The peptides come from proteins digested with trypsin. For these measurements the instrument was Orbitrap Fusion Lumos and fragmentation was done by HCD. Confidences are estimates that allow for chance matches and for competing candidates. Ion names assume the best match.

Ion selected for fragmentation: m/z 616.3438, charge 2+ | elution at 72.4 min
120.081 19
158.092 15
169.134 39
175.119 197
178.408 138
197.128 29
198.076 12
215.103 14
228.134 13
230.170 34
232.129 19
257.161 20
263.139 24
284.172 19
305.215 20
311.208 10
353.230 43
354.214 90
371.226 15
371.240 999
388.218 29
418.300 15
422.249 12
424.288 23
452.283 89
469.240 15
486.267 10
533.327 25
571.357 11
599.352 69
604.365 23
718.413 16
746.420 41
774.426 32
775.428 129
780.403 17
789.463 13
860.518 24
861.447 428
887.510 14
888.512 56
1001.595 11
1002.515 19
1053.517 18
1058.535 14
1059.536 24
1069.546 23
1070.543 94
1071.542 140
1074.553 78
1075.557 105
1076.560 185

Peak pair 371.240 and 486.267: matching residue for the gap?
A difference of 115.027 is observed; it matches aspartate (D), residue mass 115.027.

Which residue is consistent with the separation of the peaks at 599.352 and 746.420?
gap=147.068; residue=phenylalanine (F); residue mass=147.068

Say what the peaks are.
{"y1": 175.12, "y3": 371.24, "y4": 486.27, "y6": 780.40, "b1": 452.28, "b2": 599.35, "b3": 746.42, "b4": 861.45, "y1-NH3": 158.09, "y2-NH3": 257.16, "y3-H2O": 353.23, "y3-NH3": 354.21, "y4-NH3": 469.24, "a1": 424.29, "a2": 571.36, "internal PV-CO": 169.13, "internal PV": 197.13, "imm. F": 120.08, "tag ion": 305.22}

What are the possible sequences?
(tmtpro)-FFFDPVR
Match probability: 98%
Other possibilities: none

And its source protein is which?
Lymphoid-specific helicase (HELLS, Q9NRZ9), residues 197 to 203.